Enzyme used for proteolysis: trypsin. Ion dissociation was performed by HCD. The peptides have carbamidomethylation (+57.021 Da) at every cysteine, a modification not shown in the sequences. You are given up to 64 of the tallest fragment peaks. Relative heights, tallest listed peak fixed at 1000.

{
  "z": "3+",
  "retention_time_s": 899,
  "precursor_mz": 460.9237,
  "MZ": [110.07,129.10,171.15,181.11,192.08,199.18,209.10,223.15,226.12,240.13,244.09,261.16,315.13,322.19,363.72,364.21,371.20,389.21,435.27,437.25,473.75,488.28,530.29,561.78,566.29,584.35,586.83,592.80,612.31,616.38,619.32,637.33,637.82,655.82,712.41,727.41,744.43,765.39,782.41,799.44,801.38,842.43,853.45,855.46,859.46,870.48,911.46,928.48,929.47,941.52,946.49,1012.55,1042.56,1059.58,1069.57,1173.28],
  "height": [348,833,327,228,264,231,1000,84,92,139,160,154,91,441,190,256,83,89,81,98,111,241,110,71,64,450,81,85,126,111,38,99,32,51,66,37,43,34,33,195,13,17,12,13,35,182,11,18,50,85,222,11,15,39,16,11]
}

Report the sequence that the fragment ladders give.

The precursor at m/z 460.9237, charge 3+, has a neutral mass of 1379.749 Da.

Reading from the C-terminal end, the y series starts at water plus a proton (19.018):
y2 261.16: +242.14 = a gap consistent with E + L/I, or K + N
y3 389.21: +128.05 = Q
y4 488.28: +99.07 = V
y5 616.38: +128.10 = K
y6 744.43: +128.05 = Q
y7 859.46: +115.03 = D
y8 946.49: +87.03 = S
y9 1059.58: +113.09 = L/I
The last y ion falls 321.18 short of MH+, which corresponds to residues left unassigned

b ladder (N-terminus first), start = proton (1.007):
b2 209.10: +208.09 = a gap consistent with A + H
b3 322.19: +113.09 = L/I
b4 435.27: +113.08 = L/I
b6 637.33: +202.06 = a gap consistent with A + M, or D + S
b7 765.39: +128.06 = Q

That gives [gap 208.09]LLSDQKVQ[gap 242.14]; these steps do not settle the rest. L = Leu or Ile.

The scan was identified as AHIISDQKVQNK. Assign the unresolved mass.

208.09 Da is AH, whose residues add up to 208.096.
242.14 Da is NK, whose residues add up to 242.138.
The peptide's calculated mass is 1379.752 Da.

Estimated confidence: 0.99
Assigned peaks:
- immonium H, 110.07
- y_1-H2O, 129.10
- a_2, 181.11
- b_2, 209.10
- int. DQ, 244.09
- y_2, 261.16
- b_3, 322.19
- y_6-NH3++, 364.21
- y_3-H2O, 371.20
- y_3, 389.21
- b_4, 435.27
- y_11+++, 437.25
- y_8++, 473.75
- y_4, 488.28
- y_9++, 530.29
- y_10++, 586.83
- y_5, 616.38
- b_6-H2O, 619.32
- b_6, 637.33
- y_6-NH3, 727.41
- y_6, 744.43
- b_7, 765.39
- y_7-NH3, 842.43
- y_7, 859.46
- y_8-H2O, 928.48
- y_8-NH3, 929.47
- y_8, 946.49
- y_9-NH3, 1042.56
- y_9, 1059.58